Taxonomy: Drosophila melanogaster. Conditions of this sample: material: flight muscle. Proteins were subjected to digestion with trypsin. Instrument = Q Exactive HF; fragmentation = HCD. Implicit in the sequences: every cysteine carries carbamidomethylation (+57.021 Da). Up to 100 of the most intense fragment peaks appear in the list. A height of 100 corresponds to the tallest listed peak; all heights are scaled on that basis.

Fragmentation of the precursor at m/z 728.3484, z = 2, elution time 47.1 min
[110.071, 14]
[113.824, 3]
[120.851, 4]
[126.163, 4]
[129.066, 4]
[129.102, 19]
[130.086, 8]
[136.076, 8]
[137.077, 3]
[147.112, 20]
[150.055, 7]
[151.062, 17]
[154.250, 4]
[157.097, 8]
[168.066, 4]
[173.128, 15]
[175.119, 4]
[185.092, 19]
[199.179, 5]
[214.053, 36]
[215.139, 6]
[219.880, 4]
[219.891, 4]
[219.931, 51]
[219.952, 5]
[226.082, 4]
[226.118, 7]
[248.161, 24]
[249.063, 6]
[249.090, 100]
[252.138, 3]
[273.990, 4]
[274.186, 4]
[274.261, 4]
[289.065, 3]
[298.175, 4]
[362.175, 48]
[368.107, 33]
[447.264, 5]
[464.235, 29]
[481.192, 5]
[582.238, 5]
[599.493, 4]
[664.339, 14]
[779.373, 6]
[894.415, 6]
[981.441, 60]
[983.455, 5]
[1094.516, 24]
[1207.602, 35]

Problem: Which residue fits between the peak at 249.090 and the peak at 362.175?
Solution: For a gap of 113.085, the match is leucine or isoleucine (L/I), with residue mass 113.084.

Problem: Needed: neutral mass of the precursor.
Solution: 1454.682 Da, found by subtracting 1.00728 from the m/z and multiplying the difference by 2.

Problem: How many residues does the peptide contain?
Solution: The peptide is 13 residues long.

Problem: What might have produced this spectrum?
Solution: TM[+15.9949]LISDDSITTDK (prob. 99%)

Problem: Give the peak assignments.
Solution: y(1)-H2O = 129.102 | y(1)-NH3 = 130.086 | y(1) = 147.112 | b(2)-CH4SO = 185.092 | IT internal = 215.139 | b(2) = 249.090 | b(3)-CH4SO = 298.175 | b(3) = 362.175 | y(4) = 464.235 | y(6) = 664.339 | y(7) = 779.373 | y(8) = 894.415 | y(9) = 981.441 | y(10) = 1094.516 | y(11) = 1207.602

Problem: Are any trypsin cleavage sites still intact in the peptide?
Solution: There are none.

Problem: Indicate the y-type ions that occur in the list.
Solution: y1, y4, y6, y7, y8, y9, y10 and y11.